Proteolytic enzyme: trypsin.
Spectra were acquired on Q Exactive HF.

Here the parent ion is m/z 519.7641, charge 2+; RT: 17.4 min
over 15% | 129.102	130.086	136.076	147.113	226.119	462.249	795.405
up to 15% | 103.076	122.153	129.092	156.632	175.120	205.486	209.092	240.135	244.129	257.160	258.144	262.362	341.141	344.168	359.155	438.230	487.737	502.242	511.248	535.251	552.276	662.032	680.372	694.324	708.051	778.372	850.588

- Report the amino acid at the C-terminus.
  It is lysine (K).

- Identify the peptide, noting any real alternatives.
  {"DKDKNYQK": "99%"}

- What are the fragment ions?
  129.10 is y1-H2O | 130.09 is y1-NH3 | 136.08 is Y immonium | 147.11 is y1 | 226.12 is b2-H2O | 244.13 is b2 | 257.16 is y2-H2O | 258.14 is y2-NH3 | 341.14 is b3-H2O | 359.16 is b3 | 438.23 is y3 | 462.25 is y7^2 | 511.25 is precursor-NH3^2 | 535.25 is y4-NH3 | 552.28 is y4 | 680.37 is y5 | 778.37 is y6-NH3 | 795.41 is y6

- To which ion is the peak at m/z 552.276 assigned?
  At m/z 552.276 the ion is y4, which denotes the last 4 residues (NYQK), charge 1+.